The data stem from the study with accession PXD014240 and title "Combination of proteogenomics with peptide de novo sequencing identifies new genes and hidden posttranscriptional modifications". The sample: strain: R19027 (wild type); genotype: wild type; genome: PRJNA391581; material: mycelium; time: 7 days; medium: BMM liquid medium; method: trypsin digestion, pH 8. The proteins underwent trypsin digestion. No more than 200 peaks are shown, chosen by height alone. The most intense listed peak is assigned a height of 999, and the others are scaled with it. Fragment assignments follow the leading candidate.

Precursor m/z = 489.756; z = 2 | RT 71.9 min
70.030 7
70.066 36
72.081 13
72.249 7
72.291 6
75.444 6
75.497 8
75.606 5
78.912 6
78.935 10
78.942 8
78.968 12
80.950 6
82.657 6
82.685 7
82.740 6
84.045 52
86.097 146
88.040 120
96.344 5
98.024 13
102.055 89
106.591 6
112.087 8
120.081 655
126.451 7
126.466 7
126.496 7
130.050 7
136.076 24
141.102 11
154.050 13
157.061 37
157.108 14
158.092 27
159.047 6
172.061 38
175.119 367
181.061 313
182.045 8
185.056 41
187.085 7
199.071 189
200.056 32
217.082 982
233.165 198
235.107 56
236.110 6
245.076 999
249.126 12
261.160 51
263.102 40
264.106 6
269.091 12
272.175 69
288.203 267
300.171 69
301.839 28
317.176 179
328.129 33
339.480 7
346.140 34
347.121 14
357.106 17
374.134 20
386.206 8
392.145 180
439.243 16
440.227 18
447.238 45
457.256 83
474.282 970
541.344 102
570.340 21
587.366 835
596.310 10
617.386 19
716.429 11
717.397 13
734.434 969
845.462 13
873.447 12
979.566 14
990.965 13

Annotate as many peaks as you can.
175.12 y1, 288.20 y2, 474.28 y3, 587.37 y4, 734.43 y5, 245.08 b2, 392.15 b3, 157.11 y1-H2O, 158.09 y1-NH3, 457.26 y3-NH3, 570.34 y4-NH3, 845.46 y6-H2O, 374.13 b3-H2O, 88.04 a1, 217.08 a2, 233.17 internal FL-CO, 261.16 internal FL, 272.18 internal LW-CO, 300.17 internal LW, 447.24 internal FLW, 84.05 immonium E-H2O, 86.10 immonium L/I, 102.06 immonium E, 112.09 immonium R-NH3, 120.08 immonium F

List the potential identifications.
1. DEFLWLR	99%

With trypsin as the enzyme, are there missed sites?
The peptide contains none.